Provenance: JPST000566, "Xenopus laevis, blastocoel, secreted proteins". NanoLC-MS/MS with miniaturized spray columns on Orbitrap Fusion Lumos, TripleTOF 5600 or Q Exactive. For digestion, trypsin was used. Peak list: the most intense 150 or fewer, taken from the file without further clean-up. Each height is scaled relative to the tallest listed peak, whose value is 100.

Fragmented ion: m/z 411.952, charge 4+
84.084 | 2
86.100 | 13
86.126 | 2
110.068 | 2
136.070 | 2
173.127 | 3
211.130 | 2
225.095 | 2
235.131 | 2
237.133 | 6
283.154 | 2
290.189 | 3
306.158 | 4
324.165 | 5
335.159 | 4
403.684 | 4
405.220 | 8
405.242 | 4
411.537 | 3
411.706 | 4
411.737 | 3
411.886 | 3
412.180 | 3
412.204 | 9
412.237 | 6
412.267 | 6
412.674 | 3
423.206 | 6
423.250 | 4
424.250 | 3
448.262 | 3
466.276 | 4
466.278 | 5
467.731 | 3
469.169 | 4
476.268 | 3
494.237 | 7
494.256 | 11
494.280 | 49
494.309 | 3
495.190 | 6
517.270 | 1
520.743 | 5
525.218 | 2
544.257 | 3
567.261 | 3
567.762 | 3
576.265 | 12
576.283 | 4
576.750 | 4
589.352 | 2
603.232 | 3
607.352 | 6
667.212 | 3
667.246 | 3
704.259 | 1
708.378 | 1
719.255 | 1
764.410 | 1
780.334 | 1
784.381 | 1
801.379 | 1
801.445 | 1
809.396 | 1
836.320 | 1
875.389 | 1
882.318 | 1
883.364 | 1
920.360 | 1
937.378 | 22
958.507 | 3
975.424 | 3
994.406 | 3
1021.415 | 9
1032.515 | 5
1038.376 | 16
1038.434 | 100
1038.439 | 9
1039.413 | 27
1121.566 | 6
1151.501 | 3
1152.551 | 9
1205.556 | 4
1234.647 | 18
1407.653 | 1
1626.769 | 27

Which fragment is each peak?
| m/z | ion |
|---|---|
| 335.159 | y2 |
| 495.190 | y3 |
| 667.212 | y5 |
| 937.378 | y7 |
| 1038.434 | y8 |
| 1151.501 | y9 |
| 576.265 | y9^2 |
| 237.133 | b2 |
| 324.165 | b3 |
| 423.250 | b4 |
| 494.280 | b5 |
| 607.352 | b6 |
| 920.360 | y7-NH3 |
| 1021.415 | y8-NH3 |
| 567.261 | y9-H2O^2 |
| 1205.556 | y10-NH3 |
| 110.068 | b2-H2O^2 |
| 306.158 | b3-H2O |
| 405.220 | b4-H2O |
| 476.268 | b5-H2O |
| 589.352 | b6-H2O |
| 466.278 | a5 |
| 86.100 | L/I immonium |
| 567.762 | y9-H2O^2 isotope |

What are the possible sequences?
VHSVAITNRGDC[Carbamidomethyl]C[Carbamidomethyl]R
Confidence: 98%

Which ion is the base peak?
The identity of the m/z 1038.434 peak is y8: the last 8 residues (TNRGDCCR), charge 1+.

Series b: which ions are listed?
b2, b3, b4, b5 and b6.

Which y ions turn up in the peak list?
y2, y3, y5, y7, y8 and y9.

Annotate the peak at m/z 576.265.
m/z 576.265 represents y9^2, namely the last 9 residues (ITNRGDCCR), charge 2+.